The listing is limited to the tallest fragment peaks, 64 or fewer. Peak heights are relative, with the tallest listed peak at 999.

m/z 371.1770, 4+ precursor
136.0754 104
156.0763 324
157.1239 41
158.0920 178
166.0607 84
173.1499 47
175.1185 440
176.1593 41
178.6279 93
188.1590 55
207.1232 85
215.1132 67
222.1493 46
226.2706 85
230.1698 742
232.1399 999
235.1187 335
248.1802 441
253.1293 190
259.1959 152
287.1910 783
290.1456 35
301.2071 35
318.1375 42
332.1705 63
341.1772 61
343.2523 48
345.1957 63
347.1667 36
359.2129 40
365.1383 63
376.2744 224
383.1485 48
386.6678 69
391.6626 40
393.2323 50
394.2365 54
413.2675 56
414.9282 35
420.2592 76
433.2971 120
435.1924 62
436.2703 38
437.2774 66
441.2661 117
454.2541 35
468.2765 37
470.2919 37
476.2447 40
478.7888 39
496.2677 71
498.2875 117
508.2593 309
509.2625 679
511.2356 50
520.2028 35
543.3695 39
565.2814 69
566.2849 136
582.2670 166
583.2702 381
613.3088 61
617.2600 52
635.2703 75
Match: [+229.1629]-GPGGDPHHMNPH
Probability correct: 99%
PTMs: a TMT 6/10/11-plex tag on the N-terminus
Molecular formula: C60[13C]4H93N20[15N]O18S
Calculated monoisotopic mass: 1480.6833 Da
Precursor mass error: -2.9 ppm
Intensity explained: 35%
Bonds covered: 8 of 11
Protein's organism: Homo sapiens
Neutral mass: 1480.679 Da
Cleavage: one end was not made by the enzyme
Order taken from the database: P2-G3, H8-N10
Peaks accounted for: 156.0763 [y1], 230.1698 [whole tag], 235.1187 [y2-H2O], 253.1293 [y2], 259.1959 [a1], 287.1910 [b1], 318.1375 [y5²⁺], 383.1485 [int(HMN)], 386.6678 [y6²⁺], 413.2675 [a3], 435.1924 [y7²⁺], 441.2661 [b3], 470.2919 [a4], 498.2875 [b4], 613.3088 [b5], 617.2600 [int(PHHMN)], 635.2703 [y5]

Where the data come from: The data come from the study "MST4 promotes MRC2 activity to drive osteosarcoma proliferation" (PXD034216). The sample under study is from Homo sapiens. The sample: strain: SaOS-2; material: osteosarcoma cells; tmt mix: MST4 overexpression and empty vector control, three replicates each. The protein sample was treated with trypsin for digestion. Acquisition: HCD on Orbitrap Fusion.